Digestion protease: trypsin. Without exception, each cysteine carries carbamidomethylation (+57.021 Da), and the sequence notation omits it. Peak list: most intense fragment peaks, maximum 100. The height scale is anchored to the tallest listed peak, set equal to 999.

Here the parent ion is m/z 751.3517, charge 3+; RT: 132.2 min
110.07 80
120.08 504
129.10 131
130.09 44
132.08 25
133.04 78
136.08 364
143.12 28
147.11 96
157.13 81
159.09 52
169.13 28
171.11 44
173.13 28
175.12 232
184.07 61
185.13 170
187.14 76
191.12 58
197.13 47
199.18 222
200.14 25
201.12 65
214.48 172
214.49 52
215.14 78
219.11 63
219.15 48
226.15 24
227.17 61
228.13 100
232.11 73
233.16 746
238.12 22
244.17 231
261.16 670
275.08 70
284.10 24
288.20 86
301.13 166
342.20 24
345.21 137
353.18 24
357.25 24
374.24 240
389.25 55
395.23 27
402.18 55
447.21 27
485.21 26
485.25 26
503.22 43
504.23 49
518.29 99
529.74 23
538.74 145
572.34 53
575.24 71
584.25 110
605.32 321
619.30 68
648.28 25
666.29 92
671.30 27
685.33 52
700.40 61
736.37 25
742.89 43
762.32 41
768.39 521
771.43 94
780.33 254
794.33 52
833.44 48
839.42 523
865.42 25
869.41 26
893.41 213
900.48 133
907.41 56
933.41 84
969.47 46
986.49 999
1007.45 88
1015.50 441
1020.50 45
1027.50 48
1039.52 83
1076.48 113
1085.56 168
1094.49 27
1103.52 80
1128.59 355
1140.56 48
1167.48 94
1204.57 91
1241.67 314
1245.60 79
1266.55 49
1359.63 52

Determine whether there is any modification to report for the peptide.
None to report.

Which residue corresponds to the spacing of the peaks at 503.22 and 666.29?
The gap amounts to 163.07; the matching residue is tyrosine (Y) at residue mass 163.06.

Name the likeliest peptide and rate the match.
YHTTYNINCVFAYSETLR (0.99)

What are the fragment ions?
H immonium = 110.07; F immonium = 120.08; C(cam) immonium = 133.04; Y immonium = 136.08; y1 = 175.12; int. TL-CO = 187.14; int. FA-CO = 191.12; int. TL-H2O = 197.13; int. NI-CO = 200.14; int. TL = 215.14; int. FA = 219.11; int. NI = 228.13; int. NC = 275.08; y2 = 288.20; b2 = 301.13; y3 = 389.25; b3 = 402.18; b7^2 = 447.21; b4-H2O = 485.21; b4 = 503.22; b8^2 = 504.23; y4 = 518.29; b9-H2O^2 = 575.24; b9^2 = 584.25; y5 = 605.32; b5-H2O = 648.28; b5 = 666.29; b6-H2O = 762.32; y6 = 768.39; b6 = 780.33; y7 = 839.42; a7 = 865.42; b7 = 893.41; y8-NH3 = 969.47; y8 = 986.49; b8 = 1007.45; y9 = 1085.56; b9 = 1167.48; y10 = 1245.60; b10 = 1266.55; y11 = 1359.63

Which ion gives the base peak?
m/z 986.49 corresponds to y8, i.e. the last 8 residues (FAYSETLR), charge 1+.

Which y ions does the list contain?
y1, y2, y3, y4, y5, y6, y7, y8, y9, y10 and y11.

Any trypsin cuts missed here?
No missed sites.

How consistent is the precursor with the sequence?
Expected m/z 751.3529; deviation -1.6 ppm.